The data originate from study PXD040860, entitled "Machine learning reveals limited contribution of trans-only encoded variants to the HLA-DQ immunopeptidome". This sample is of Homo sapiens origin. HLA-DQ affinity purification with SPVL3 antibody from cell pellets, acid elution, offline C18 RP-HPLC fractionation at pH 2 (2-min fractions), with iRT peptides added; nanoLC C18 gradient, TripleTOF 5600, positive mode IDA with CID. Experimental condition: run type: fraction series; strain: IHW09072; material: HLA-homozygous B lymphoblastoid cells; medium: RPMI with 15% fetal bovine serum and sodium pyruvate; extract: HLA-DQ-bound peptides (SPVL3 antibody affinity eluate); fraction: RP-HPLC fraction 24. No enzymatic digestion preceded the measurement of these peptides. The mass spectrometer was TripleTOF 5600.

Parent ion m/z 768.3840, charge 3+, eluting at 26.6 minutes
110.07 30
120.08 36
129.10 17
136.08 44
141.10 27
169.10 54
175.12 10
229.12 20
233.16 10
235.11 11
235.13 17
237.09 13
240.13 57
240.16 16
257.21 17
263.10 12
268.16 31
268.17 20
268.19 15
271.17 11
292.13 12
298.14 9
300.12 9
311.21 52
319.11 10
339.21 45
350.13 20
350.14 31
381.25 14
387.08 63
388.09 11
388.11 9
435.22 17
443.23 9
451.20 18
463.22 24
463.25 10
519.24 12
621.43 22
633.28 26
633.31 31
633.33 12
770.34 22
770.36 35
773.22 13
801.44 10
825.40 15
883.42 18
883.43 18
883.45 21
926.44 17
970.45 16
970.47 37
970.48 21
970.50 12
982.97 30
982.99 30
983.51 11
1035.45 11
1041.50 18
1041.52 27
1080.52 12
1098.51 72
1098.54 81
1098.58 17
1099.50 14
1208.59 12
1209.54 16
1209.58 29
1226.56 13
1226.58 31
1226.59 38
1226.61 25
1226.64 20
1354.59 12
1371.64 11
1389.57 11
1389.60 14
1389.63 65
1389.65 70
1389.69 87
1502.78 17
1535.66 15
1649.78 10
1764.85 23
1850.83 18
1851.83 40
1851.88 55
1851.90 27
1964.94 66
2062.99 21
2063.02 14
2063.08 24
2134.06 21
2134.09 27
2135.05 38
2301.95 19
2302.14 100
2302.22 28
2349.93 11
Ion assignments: 110.07 = imm. H; 120.08 = imm. F; 136.08 = imm. Y; 141.10 = a2; 169.10 = b2; 175.12 = y1; 240.13 = b3; 268.16 = int(PAV); 311.21 = a4; 339.21 = b4; 350.14 = int(SDF); 381.25 = int(PAVI); 463.22 = int(ISDF); 519.24 = y4; 633.28 = y5; 770.36 = y6; 801.44 = b8; 825.40 = y14(2+); 883.43 = y7; 926.44 = y16(2+); 970.47 = y8; 982.97 = y17(2+); 1041.50 = y9; 1080.52 = y10-18; 1098.54 = y10; 1208.59 = y11-18; 1209.58 = y11-17; 1226.59 = y11; 1371.64 = y12-18; 1389.65 = y12; 1502.78 = y13; 1649.78 = y14; 1764.85 = y15; 1851.88 = y16; 1964.94 = y17; 2135.05 = y19
ID: APAVISDFIYQGASLHNQTDR
Probability: 0.99
Also possible: -
PTMs: none
Chemical formula: C101H155N29O33
Mass error: -1.8 ppm
Explained intensity: 45%
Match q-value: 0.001
Protein: Neurogenic locus notch homolog protein 1 (NOTCH1, P46531)
Location: 1906-1926
Precursor neutral mass: 2302.130 Da
Residues the ladder does not order: A1-P2, Q18-D20